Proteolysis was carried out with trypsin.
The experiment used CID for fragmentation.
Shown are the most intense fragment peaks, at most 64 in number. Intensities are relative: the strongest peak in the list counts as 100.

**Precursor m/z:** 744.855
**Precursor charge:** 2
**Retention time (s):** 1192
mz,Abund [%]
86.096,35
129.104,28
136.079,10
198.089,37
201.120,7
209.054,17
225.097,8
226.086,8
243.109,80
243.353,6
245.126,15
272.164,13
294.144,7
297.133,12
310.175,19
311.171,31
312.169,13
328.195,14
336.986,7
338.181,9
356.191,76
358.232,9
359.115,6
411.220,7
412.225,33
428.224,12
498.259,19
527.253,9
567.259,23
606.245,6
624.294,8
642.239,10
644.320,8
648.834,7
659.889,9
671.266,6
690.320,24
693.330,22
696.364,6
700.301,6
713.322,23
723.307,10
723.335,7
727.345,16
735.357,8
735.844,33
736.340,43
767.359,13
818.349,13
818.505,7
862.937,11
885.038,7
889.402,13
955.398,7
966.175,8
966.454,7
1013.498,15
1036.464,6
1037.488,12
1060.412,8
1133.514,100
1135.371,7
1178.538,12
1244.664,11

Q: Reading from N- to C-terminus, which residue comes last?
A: Lysine, written K.

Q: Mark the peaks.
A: [(86.096, "Imm-L/I"), (129.104, "y1-H2O"), (136.079, "Imm-Y"), (225.097, "b2-H2O"), (226.086, "b2-NH3"), (243.109, "b2"), (245.126, "int(PF)"), (310.175, "y2"), (328.195, "a3"), (338.181, "b3-H2O"), (356.191, "b3"), (411.220, "y3"), (567.259, "y9++"), (735.844, "parent-H2O++"), (736.340, "parent-NH3++"), (818.349, "y6"), (889.402, "y7"), (1036.464, "y8"), (1133.514, "y9")]

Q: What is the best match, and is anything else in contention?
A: QNIPFAEYDTYK (confident, 99%)

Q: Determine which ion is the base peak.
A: The peak at m/z 1133.514 is y9: the last 9 residues (PFAEYDTYK), charge 1+.

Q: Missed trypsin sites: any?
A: None present.

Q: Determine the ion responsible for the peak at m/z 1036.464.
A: m/z 1036.464 = y8; the last 8 residues (FAEYDTYK), charge 1+.